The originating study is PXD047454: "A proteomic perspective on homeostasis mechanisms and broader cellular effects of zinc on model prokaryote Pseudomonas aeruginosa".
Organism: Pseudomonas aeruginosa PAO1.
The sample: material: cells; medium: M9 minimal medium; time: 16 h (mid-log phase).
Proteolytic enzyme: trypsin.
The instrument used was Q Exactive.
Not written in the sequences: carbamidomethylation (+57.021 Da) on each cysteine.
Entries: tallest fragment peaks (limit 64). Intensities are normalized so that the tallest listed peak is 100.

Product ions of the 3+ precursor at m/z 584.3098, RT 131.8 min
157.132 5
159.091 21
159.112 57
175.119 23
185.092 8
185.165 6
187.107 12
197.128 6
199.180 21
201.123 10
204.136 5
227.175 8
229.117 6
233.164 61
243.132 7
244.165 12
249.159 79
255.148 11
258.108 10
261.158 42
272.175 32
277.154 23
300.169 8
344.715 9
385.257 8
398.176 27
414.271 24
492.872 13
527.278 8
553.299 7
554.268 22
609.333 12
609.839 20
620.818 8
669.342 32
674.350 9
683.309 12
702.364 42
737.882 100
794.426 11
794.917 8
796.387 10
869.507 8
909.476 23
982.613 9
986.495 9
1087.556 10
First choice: YLAGELTGEEFRPLR (near certain, 99%)
Modifications: none | Molecular formula: C79H123N21O24 | Calculated mass: 1749.9050 Da | Source protein: Sulfite reductase (cysI, Q9I2Q7) | Location: 26-40 | Protein's organism: Pseudomonas aeruginosa | Order taken from the database: G4-E5, L6-E10, F11-R12, P13-L14
Peak labels: 175.119 y1; 249.159 a2; 258.108 internal AGE; 277.154 b2; 344.715 y5++; 385.257 y3; 609.333 y10++; 702.364 y12++; 737.882 y13++; 794.426 y14++; 986.495 y8-NH3; 1087.556 y9-NH3